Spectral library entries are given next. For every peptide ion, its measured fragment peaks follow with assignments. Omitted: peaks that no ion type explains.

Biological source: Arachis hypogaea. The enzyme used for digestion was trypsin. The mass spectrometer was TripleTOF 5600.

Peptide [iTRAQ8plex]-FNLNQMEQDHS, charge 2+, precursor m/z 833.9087
110.074 999 Imm-H
225.100 433 y2-H2O
243.111 553 y2
340.128 148 y3-H2O
358.139 231 y3
424.276 157 a1
452.282 461 b1
468.188 116 y4-H2O
469.168 132 y4-NH3
566.320 614 b2
615.236 148 y5
679.412 212 b3
793.438 311 b4
824.886 156 precursor-H2O^2+
825.372 143 precursor-NH3^2+
921.504 237 b5
1052.536 112 b6
1424.658 214 b9
1561.728 143 b10
Confidence: 99%

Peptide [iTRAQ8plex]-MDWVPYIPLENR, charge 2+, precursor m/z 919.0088
289.165 69 y2
305.211 17 intact tag
436.260 28 b1
551.274 205 b2
611.303 34 y5-NH3
628.338 90 y5
709.365 36 a3
737.354 107 b3
808.433 16 a4
836.421 142 b4
1001.535 317 y8
1096.517 14 b6
1100.605 30 y9
1209.633 30 b7
1286.698 141 y10
1401.702 77 y11
1836.950 999 precursor
Confidence: 99%

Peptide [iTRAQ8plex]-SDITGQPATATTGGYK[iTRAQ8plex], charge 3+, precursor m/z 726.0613
252.137 216 int(PAT-H2O)
270.147 174 int(PAT)
451.310 325 y1
507.265 239 b2
614.384 168 y2
620.368 306 b3
671.410 279 y3
721.417 238 b4
728.402 215 y12^2+
760.411 129 b5-H2O
778.435 177 b5
829.465 324 y5
906.487 999 b6
930.507 150 y6
1001.554 311 y7
Confidence: 99%